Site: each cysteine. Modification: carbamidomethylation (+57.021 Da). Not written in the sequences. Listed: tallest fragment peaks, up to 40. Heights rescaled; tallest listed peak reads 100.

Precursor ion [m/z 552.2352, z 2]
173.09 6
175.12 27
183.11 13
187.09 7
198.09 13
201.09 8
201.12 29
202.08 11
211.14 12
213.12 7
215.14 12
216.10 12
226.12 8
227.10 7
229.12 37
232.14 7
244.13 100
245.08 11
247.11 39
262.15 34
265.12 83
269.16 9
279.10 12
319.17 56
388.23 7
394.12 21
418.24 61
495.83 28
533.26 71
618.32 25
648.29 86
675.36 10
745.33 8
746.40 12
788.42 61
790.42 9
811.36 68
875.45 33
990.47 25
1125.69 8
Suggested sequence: EYYDDVSGR [very strong]
Chemical formula: C47H66N12O19
Monoisotopic mass: 1102.4567 Da
Explained intensity: 55%
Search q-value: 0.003
Neutral mass: 1102.456 Da
Annotation: 175.12 = y_1+ | 226.12 = int VSG-H2O | 232.14 = y_2+ | 244.13 = int VSG | 265.12 = a_2+ | 279.10 = int YD | 319.17 = y_3+ | 394.12 = int YDD | 418.24 = y_4+ | 533.26 = y_5+ | 648.29 = y_6+ | 811.36 = y_7+
Probably mixed in: LDEAETNALK [z=2] - 229.12 = b_2+ | 675.36 = y_6+ | 746.40 = y_7+ | 875.45 = y_8+ | 990.47 = y_9+

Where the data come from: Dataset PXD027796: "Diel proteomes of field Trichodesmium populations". Conditions of this sample: organism: Trichodesmium; material: colonies of mixed morphology; setting: open ocean surface, subtropical Atlantic; extract: SDS protein extract, tryptic digest. Digestion: trypsin. Spectra were acquired on Q Exactive HF.